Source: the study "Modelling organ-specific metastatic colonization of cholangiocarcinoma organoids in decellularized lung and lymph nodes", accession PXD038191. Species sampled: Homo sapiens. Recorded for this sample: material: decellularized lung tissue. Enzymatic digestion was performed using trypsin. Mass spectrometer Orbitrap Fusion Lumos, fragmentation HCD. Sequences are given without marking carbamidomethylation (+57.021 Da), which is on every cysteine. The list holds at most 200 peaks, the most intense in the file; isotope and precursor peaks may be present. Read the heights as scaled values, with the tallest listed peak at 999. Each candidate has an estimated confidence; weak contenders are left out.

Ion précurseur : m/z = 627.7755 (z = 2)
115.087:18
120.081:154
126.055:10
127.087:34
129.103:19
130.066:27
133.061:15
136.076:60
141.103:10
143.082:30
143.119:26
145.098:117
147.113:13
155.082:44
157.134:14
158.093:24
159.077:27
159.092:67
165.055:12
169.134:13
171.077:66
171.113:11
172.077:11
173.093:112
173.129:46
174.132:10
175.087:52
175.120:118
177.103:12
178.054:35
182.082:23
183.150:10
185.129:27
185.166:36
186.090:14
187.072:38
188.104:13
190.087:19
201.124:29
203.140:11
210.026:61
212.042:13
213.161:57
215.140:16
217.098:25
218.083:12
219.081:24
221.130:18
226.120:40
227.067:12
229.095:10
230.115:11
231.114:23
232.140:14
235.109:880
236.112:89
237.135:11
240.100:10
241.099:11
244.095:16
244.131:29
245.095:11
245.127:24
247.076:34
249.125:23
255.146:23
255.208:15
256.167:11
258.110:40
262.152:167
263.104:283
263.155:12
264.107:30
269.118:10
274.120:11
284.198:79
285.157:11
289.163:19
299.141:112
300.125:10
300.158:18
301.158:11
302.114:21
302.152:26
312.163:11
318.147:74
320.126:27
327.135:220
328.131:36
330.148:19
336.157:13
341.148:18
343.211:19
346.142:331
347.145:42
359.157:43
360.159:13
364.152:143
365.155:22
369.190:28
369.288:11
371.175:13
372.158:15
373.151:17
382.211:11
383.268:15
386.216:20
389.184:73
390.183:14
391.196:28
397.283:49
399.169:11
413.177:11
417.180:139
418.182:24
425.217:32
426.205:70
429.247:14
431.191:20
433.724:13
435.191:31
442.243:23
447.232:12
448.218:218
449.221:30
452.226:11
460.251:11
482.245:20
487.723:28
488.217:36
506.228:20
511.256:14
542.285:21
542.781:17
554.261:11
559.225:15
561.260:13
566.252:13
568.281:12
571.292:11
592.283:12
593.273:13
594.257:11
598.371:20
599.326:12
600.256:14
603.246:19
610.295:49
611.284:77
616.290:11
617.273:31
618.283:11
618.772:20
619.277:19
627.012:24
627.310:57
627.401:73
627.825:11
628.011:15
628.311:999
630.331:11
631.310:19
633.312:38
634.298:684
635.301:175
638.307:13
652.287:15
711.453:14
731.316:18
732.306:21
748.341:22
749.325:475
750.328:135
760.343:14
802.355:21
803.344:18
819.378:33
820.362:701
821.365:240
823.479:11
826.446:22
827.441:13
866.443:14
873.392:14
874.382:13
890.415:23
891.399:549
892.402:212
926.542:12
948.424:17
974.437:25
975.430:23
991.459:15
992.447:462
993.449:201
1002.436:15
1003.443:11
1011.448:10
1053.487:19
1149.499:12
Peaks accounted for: y1 +R 175.120; y2 +S 262.152; y3 +Q[+0.9840] 391.196; y4 +G 448.218; y5 +W 634.298; y6 +D 749.325; y7 +A 820.362; y8 +A 891.399; y9 +T 992.447; b2 +N[+0.9840]F 263.104; b3 +T 364.152; b4 +A 435.191; b5 +A 506.228; y1-NH3 158.093; y2-NH3 245.127; y4-NH3 431.191; y5-H2O 616.290; y5-NH3 617.273; y6-H2O 731.316; y7-H2O 802.355; y7-NH3 803.344; y8-H2O 873.392; y9-H2O 974.437; y9-H2O^2 487.723; y10-H2O^2 561.260; b2-H2O 245.095; b3-H2O 346.142; b4-H2O 417.180; b5-H2O 488.217; b6-H2O 603.246; a2 235.109; a3 336.157; p-H2O^2 618.772; internal-AA-CO 115.087; internal-AA 143.082; internal-TA-CO 145.098; internal-TA-H2O 155.082; internal-AD-CO 159.077; internal-TA 173.093; internal-AD 187.072; internal-FT-CO 221.130; internal-TAA-H2O 226.120; internal-FT-H2O 231.114; internal-TAA 244.131; internal-FT 249.125; internal-AAD 258.110; internal-DW-CO 274.120; internal-DW 302.114; internal-TAAD 359.157; internal-ADW 373.151; imm F 120.081; imm W 159.092; a2 13C 236.112; y2 13C 263.155; b2 13C 264.107; b3-H2O 13C 347.145; internal-TAAD 13C 360.159; b3 13C 365.155; b4-H2O 13C 418.182; y4 13C 449.221; p-H2O^2 13C 619.277; y5 13C 635.301; y6 13C 750.328; y7 13C 821.365; y8 13C 892.402; y9 13C 993.449
What it could be:
- N[+0.9840]FTAADWGQ[+0.9840]SR - 0.99
Modifications: deamidation on N1 and deamidation on Q9
Molecular formula: C54H75N15O20
Calculated mass: 1253.5313 Da
Matched intensity: 65%
Bonds covered: 9 of 10
Protein's organism: Homo sapiens
Measured neutral mass: 1253.536 Da
Residues whose order the peaks leave open: N1-F2